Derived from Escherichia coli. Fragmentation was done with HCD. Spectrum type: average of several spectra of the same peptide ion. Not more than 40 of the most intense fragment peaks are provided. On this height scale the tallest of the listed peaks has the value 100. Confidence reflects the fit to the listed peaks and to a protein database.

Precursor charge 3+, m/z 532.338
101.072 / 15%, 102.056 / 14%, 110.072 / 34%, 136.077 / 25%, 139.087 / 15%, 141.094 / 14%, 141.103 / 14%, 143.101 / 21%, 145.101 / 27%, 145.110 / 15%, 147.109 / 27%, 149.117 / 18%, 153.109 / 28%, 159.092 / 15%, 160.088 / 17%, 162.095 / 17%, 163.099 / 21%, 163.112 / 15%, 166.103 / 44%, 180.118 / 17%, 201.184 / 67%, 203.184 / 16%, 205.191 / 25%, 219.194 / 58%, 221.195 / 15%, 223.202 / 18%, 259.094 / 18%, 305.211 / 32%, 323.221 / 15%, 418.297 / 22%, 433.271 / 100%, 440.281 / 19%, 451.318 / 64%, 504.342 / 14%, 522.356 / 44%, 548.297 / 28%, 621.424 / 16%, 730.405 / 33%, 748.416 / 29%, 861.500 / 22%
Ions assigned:
451.32: y1
522.36: y2
621.42: y3
433.27: b1
548.30: b2
748.42: b4
861.50: b5
504.34: y2-H2O
730.41: b4-H2O
101.07: imm(Q)
305.21: tag ion
Best candidate: [+304.2054]-QDLSLLVAK[+304.2054]
ID confidence: confident
Mods: an iTRAQ 8-plex tag on the N-terminus and an iTRAQ 8-plex tag on K9; Explained intensity: 37%; Cleavages seen: 7 of 8; Protein match: Uncharacterized HTH-type transcriptional regulator YgbI (ygbI, P52598); Position in protein: 245-253; Taxon: Escherichia coli; Order not fixed by the main ion series: L3-S4